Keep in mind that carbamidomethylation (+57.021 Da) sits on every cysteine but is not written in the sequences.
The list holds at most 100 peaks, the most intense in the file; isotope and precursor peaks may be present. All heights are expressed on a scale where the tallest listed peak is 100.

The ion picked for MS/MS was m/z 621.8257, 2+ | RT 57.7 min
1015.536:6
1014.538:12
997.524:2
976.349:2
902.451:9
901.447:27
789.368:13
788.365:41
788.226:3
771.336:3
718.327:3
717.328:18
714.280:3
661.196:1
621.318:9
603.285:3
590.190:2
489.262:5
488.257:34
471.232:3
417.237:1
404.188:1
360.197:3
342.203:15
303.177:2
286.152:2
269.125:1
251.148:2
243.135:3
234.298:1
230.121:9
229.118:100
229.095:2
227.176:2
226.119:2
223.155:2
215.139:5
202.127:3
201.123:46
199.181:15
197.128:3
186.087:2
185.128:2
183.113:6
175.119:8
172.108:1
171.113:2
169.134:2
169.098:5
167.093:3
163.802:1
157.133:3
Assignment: VEIIANDQGNR(me)
Conf.: 75%
Annotation: 157.133 is internal IA-CO | 172.108 is y1-NH3 | 185.128 is internal IA | 186.087 is internal AN | 199.181 is internal II-CO | 201.123 is a2 | 202.127 is a2 iso1 | 215.139 is internal EI-CO | 227.176 is internal II | 229.118 is b2 | 230.121 is b2 iso1 | 243.135 is internal EI | 286.152 is y2-NH3 | 303.177 is y2 | 342.203 is b3 | 360.197 is y3 | 471.232 is y4-NH3 | 488.257 is y4 | 489.262 is y4 iso1 | 603.285 is y5 | 717.328 is y6 | 718.327 is y6 iso1 | 771.336 is y7-NH3 | 788.365 is y7 | 789.368 is y7 iso1 | 901.447 is y8 | 902.451 is y8 iso1 | 1014.538 is y9 | 1015.536 is y9 iso1

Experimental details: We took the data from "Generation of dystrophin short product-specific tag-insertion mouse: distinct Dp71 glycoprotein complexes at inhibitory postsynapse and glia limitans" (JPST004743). Sampled organism(s): Mus musculus. Digestion: trypsin. Setup: Q Exactive, HCD.